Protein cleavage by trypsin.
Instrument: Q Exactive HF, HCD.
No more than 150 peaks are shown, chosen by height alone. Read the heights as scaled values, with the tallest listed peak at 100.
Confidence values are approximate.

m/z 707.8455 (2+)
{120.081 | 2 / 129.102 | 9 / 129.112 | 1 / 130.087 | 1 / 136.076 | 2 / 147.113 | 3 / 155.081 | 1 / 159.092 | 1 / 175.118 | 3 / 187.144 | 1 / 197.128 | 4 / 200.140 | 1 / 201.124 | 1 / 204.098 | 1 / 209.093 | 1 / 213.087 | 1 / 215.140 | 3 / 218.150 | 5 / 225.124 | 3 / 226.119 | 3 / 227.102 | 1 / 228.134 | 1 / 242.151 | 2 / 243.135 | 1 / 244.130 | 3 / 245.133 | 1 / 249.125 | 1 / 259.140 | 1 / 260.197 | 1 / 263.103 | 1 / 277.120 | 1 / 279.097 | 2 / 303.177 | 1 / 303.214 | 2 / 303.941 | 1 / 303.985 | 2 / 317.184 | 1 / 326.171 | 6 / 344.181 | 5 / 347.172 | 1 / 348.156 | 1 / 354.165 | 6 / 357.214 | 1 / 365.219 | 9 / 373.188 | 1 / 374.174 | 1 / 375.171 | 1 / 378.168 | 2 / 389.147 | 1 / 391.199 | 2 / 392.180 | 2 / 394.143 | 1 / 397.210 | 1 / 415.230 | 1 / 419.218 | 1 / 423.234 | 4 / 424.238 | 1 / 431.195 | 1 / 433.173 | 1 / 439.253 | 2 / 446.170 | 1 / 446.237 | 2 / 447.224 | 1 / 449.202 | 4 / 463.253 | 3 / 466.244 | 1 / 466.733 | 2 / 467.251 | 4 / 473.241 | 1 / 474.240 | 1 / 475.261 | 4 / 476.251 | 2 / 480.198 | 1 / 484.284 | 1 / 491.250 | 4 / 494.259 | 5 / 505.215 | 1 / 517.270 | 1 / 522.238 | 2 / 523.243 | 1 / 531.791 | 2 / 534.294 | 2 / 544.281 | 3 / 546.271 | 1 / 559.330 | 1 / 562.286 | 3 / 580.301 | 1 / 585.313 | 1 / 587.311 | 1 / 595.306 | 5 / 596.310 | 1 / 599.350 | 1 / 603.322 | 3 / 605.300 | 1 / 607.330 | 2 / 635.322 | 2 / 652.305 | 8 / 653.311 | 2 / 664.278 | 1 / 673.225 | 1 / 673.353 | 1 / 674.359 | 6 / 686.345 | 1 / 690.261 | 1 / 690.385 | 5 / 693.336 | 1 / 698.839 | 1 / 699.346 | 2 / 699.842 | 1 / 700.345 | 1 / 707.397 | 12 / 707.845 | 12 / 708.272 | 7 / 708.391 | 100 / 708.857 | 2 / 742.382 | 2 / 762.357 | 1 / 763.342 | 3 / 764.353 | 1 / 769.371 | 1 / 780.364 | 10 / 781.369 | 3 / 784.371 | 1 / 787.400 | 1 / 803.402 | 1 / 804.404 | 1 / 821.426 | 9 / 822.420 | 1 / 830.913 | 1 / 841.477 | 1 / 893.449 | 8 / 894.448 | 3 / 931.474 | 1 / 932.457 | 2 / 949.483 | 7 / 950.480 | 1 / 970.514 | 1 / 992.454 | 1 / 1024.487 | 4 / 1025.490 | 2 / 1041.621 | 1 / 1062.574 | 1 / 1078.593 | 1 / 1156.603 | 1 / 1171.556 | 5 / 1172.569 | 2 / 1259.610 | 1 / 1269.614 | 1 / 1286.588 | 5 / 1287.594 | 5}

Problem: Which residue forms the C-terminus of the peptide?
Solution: Arginine [R].

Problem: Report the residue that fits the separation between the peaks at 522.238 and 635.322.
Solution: They sit 113.084 apart, and that matches leucine or isoleucine (L/I) (residue mass 113.084).

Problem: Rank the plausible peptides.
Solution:
- KDFMIQGGDFTR 99%

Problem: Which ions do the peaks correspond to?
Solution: [(120.081, "Imm-F"), (129.112, "Imm-R"), (175.118, "y1"), (226.119, "b2-H2O"), (227.102, "b2-NH3"), (244.130, "b2"), (245.133, "b2 iso1"), (259.140, "y2-NH3"), (373.188, "b3-H2O"), (374.174, "b3-NH3"), (391.199, "b3"), (394.143, "int DFM"), (423.234, "y3"), (424.238, "y3 iso1"), (447.224, "y8(2+)"), (505.215, "b4-NH3"), (522.238, "b4"), (523.243, "b4 iso1"), (607.330, "a5"), (635.322, "b5"), (652.305, "y6"), (653.311, "y6 iso1"), (698.839, "precursor-H2O(2+)"), (699.346, "precursor-H2O(2+) iso1"), (699.842, "precursor-H2O(2+) iso2"), (700.345, "precursor-H2O(2+) iso3"), (707.845, "precursor(2+)"), (762.357, "y7-H2O"), (763.342, "y7-NH3"), (780.364, "y7"), (781.369, "y7 iso1"), (893.449, "y8"), (894.448, "y8 iso1"), (992.454, "b9"), (1024.487, "y9"), (1025.490, "y9 iso1"), (1171.556, "y10"), (1172.569, "y10 iso1"), (1286.588, "y11"), (1287.594, "y11 iso1")]

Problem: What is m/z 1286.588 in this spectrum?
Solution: The identity of the m/z 1286.588 peak is y11: the last 11 residues (DFMIQGGDFTR), charge 1+.

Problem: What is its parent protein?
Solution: Peptidyl-prolyl cis-trans isomerase B (PPIB, P23284), residues 98 to 109.

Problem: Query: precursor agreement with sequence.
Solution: Error in ppm: +3.8 (calculated m/z 707.8428).

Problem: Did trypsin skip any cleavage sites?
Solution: Count: 1. Location: after K1.